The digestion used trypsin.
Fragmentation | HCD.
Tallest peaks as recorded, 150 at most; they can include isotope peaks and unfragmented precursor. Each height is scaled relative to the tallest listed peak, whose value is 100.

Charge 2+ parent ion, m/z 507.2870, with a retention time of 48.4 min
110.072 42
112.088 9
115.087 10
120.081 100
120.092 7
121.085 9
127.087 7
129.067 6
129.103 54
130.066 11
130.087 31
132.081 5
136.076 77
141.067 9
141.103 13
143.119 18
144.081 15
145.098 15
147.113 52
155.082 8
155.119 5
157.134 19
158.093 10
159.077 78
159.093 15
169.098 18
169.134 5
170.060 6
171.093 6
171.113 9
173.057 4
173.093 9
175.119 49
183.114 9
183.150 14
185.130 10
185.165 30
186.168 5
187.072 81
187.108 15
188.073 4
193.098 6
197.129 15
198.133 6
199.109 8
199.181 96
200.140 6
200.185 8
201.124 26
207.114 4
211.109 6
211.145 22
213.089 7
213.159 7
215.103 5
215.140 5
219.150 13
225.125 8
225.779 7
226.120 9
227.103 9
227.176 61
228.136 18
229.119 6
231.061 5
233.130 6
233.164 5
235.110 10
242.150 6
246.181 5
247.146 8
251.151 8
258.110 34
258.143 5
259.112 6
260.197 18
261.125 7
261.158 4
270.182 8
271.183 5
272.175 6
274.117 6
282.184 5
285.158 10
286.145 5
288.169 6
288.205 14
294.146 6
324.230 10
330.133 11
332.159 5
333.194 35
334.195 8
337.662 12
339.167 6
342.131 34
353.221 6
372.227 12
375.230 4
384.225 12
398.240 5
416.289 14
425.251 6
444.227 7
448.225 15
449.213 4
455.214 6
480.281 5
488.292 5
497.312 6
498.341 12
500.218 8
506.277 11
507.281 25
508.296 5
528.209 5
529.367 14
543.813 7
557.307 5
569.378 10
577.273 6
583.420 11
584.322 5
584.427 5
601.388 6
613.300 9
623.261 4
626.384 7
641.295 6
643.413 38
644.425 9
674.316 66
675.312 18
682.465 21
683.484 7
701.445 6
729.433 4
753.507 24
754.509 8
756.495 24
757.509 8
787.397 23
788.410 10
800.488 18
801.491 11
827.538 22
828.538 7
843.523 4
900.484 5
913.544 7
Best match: LLLPEDWK
Probability correct: 0.99
Modifications: none
Molecular formula: C49H76N10O13
Calculated monoisotopic mass: 1012.5593 Da
Matched intensity: 25%
Cleavages seen: 6 of 7
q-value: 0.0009
Neutral mass: 1012.559 Da
Stretches of unproven order: P4-E5
Interpreted peaks: 129.103: y1-H2O, 130.087: y1-NH3, 147.113: y1, 159.093: Imm-W, 199.181: a2, 200.185: a2 isotope, 227.176: b2, 324.230: internal LLP, 333.194: y2, 334.195: y2 isotope, 337.662: y5++, 342.131: internal PED, 448.225: y3, 455.214: internal LPED, 528.209: internal PEDW, 674.316: y5, 787.397: y6, 900.484: y7